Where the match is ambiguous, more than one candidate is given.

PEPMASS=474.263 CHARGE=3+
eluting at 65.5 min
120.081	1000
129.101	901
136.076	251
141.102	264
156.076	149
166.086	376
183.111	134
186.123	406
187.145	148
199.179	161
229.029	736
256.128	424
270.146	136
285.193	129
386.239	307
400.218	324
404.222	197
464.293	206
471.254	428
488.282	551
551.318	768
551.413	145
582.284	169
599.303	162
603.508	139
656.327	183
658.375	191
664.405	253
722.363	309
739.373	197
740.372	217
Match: KGVDAQGTLSK(+57.02)IF (prob. 70%) / other (prob. 30%)
Peak identities:
166.086 → y1
464.293 → y3
551.318 → y4
664.405 → y5
186.123 → b2
285.193 → b3
400.218 → b4
471.254 → b5
656.327 → b7
582.284 → b6-NH3
739.373 → b8-H2O
386.239 → internal LSK(+57.02)
120.081 → Imm-F

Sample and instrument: The sample material stems from Homo sapiens. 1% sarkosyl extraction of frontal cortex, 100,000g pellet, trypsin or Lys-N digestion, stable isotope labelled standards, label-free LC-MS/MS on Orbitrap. The sample: material: frontal cortex; clinical group: Alzheimer's disease. Proteolysis: Lys-N. Precursors were fragmented using HCD; instrument: Orbitrap Eclipse.